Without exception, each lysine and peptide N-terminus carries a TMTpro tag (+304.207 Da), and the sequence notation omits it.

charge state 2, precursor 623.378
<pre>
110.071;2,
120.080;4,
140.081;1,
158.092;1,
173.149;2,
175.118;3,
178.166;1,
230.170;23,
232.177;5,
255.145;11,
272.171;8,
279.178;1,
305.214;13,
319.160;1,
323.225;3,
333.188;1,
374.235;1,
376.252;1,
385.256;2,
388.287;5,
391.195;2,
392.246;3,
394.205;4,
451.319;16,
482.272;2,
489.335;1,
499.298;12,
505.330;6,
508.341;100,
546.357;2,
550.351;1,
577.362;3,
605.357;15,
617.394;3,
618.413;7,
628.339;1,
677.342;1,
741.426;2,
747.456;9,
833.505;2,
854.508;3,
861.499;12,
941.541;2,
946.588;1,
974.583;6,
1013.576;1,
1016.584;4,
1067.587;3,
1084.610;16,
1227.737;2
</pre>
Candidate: SLLENLPR [near certain, 99%]
Modified residues: only the fixed ones
Molecular formula: C49[13C]7H97N13[15N]2O16
Matched intensity: 32%
Bonds covered: 7 of 7
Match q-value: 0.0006
Precursor neutral mass: 1244.741 Da
What each peak is: 305.214 (cleaved tag); 861.499 (b(5)); 499.298 (y(4)); 255.145 (y(2)-NH3); 747.456 (b(4)); 272.171 (y(2)); 618.413 (b(3)); 974.583 (b(6)); 505.330 (b(2)); 392.246 (b(1)); 175.118 (y(1)); 854.508 (y(7)); 741.426 (y(6)); 482.272 (y(4)-NH3); 385.256 (y(3)); 833.505 (a(5)); 628.339 (y(5)); 946.588 (a(6)); 158.092 (y(1)-NH3)

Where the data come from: organism=Mus musculus. Sample conditions: strain: C57BL/6J; genotype: wild type; mixed in run: ages 6, 15, 24 and 30 months. Enzymatic digestion was performed using trypsin. The spectra were recorded on Orbitrap Fusion Lumos.